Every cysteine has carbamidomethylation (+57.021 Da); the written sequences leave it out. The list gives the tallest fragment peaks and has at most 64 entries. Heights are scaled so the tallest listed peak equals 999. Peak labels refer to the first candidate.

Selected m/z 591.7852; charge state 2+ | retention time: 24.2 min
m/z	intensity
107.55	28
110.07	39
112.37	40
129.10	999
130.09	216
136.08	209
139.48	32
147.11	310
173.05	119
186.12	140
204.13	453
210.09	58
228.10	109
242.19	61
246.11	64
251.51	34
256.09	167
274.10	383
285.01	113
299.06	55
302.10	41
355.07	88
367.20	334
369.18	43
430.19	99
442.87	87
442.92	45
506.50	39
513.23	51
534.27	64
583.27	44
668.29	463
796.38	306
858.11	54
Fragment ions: 147.11 (y(1) +K); 204.13 (y(2) +G); 367.20 (y(3) +Y); 668.29 (y(6) +GED); 796.38 (y(7) +K); 534.27 (y(10)^2 +GTL); 173.05 (b(2) +DG); 274.10 (b(3) +T); 129.10 (y(1)-H2O); 130.09 (y(1)-NH3); 186.12 (y(2)-H2O); 256.09 (b(3)-H2O); 369.18 (b(4)-H2O); 246.11 (a(3)); 583.27 (prec-NH3^2); 242.19 (int(LK)); 302.10 (int(GED)); 430.19 (int(KGED)); 136.08 (Y immonium)
Peptide: DGTLKGEDYGK
Estimated confidence: very strong, 99%
Lower-ranked matches: none
Calculated mass: 1181.5564 Da
Precursor error: -0.5 ppm
Backbone bonds with an ion: 8 of 10
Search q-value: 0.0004
Neutral mass: 1181.556 Da
Stretches of unproven order: G6-D8

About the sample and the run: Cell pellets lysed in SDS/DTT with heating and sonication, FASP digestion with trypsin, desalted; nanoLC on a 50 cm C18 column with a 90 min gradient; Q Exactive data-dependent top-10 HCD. Recorded for this sample: material: cell pellet. Peptides were produced with trypsin as the protease. What were the spectra measured on? Q Exactive.